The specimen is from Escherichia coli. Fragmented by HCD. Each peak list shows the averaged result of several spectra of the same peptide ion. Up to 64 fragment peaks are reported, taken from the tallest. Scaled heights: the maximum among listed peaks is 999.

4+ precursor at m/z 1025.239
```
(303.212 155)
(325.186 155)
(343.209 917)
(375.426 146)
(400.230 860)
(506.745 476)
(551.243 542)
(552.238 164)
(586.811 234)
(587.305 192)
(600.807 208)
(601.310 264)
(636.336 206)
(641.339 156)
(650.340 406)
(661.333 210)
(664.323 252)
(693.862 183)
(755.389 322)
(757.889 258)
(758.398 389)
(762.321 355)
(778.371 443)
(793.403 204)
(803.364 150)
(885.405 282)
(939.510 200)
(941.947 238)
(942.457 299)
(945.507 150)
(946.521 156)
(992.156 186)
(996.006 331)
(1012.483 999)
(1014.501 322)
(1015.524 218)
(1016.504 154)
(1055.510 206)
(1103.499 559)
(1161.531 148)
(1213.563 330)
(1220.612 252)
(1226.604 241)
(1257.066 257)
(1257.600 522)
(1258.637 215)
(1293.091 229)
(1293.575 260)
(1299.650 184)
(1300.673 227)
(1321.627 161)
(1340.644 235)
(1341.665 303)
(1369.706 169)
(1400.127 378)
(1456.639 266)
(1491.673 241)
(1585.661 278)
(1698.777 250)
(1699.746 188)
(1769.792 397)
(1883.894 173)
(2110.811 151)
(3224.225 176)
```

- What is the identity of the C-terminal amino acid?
  Arginine, symbol R.

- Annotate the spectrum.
  400.230 -> b3; 506.745 -> y9^2; 551.243 -> y5; 552.238 -> y5 iso1; 600.807 -> b10^2; 601.310 -> b10^2 iso1; 641.339 -> b6-H2O; 650.340 -> b11^2; 661.333 -> y18^3; 664.323 -> y6; 693.862 -> b12^2; 757.889 -> b13^2; 758.398 -> b7; 778.371 -> y7; 793.403 -> b14^2; 885.405 -> y16^2; 941.947 -> y17^2; 942.457 -> y17^2 iso1; 1012.483 -> y9; 1213.563 -> y11; 1257.066 -> y23^2; 1299.650 -> b11; 1300.673 -> b11 iso1; 1321.627 -> b24^2; 1369.706 -> b12-NH3; 1400.127 -> y26^2; 1456.639 -> y13; 1585.661 -> y14; 1698.777 -> y15; 1769.792 -> y16

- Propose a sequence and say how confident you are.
  KRN(deam)GTTVQQWVSQAGAQDC(cam)VLALENESNPHNLGGMMR (very strong, 99%)

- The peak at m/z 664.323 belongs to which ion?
  It is y6 at m/z 664.323: the last 6 residues (LGGMMR), charge 1+.

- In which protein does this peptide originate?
  Uncharacterized tRNA/rRNA methyltransferase YfiF (yfiF, P0AGJ5), residues 180 to 216.